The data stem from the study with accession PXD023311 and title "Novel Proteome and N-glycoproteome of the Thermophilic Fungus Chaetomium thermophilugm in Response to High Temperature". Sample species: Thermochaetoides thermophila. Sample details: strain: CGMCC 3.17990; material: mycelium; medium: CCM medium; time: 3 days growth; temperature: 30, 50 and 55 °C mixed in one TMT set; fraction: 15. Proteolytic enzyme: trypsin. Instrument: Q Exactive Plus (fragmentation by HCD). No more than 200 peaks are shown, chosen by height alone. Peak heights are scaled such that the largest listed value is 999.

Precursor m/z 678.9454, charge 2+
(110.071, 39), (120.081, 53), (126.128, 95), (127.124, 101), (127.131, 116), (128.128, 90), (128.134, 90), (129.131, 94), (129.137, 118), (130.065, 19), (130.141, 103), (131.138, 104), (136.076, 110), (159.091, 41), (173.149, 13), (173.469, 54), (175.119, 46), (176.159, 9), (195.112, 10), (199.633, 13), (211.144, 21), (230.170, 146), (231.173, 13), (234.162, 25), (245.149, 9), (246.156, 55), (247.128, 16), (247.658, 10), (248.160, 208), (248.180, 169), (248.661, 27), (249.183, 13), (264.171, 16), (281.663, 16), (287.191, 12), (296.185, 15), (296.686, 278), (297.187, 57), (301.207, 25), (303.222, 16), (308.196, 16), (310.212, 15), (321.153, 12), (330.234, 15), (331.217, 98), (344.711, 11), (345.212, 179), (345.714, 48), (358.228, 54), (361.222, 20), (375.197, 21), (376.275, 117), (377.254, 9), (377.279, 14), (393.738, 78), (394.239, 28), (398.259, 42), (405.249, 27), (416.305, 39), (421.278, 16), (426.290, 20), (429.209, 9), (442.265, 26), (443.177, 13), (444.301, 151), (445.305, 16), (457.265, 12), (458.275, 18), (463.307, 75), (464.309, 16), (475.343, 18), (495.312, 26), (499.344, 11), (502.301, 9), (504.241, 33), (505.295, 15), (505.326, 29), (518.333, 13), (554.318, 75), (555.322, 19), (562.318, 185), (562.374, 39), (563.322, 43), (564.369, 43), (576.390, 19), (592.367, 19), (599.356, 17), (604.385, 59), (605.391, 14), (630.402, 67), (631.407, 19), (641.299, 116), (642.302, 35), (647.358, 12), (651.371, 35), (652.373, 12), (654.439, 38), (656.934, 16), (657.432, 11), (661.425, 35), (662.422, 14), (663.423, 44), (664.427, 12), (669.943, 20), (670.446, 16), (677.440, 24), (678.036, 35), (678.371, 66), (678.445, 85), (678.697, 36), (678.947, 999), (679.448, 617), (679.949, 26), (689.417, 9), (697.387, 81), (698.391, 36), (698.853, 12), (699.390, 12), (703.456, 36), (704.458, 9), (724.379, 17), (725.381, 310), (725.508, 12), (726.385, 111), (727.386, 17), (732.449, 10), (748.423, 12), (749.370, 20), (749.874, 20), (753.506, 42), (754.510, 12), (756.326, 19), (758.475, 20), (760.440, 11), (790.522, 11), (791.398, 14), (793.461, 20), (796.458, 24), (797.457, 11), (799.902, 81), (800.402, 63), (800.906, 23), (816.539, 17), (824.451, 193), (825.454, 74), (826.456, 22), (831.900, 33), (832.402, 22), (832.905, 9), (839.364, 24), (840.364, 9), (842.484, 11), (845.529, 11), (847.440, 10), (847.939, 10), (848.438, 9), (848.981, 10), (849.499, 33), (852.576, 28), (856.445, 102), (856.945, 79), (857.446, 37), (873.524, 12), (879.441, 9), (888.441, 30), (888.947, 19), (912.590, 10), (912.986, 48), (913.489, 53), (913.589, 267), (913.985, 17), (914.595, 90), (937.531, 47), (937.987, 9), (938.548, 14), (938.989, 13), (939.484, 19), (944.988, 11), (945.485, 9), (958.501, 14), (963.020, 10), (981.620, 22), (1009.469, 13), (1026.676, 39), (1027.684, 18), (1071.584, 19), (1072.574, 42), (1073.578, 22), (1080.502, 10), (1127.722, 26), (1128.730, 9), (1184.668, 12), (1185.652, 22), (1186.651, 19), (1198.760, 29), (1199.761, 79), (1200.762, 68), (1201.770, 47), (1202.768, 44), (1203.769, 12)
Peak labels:
  376.275 y1 +K[TMT6plex]
  604.385 y3 +VE
  703.456 y4 +V
  816.539 y5 +L
  913.589 y6 +P
  1026.676 y7 +L
  331.217 b1 +[TMT6plex]-T
  444.301 b2 +L
  654.439 b4 +PL
  753.506 b5 +V
  852.576 b6 +V
  981.620 b7 +E
  426.290 b2-H2O
  303.222 a1
  416.305 a2
  725.508 a5
  669.943 p-H2O++
  678.947 p++
  230.170 intact tag
  126.128 reporter
  127.124 reporter
  127.131 reporter
  128.128 reporter
  128.134 reporter
  129.131 reporter
  129.137 reporter
  130.141 reporter
  131.138 reporter
  231.173 intact tag iso1
  377.279 y1 iso1
  445.305 b2 iso1
  605.391 y3 iso1
  670.446 p-H2O++ iso1
  679.448 p++ iso1
  679.949 p++ iso2
  704.458 y4 iso1
  754.510 b5 iso1
  914.595 y6 iso1
  1027.684 y7 iso1
Call: [TMT6plex]-TLPLVVEK[TMT6plex] (prob. 99%)
PTMs: a TMT 6/10/11-plex tag on the N-terminus and a TMT 6/10/11-plex tag on K8; Chemical formula: C58[13C]8H115N11[15N]2O16; Mass error: -2.3 ppm; Matched intensity: 40%; Cleavages seen: 7 of 7; Organism: Chaetomium thermophilum; Neutral mass: 1355.876 Da; Residues whose order the peaks leave open: none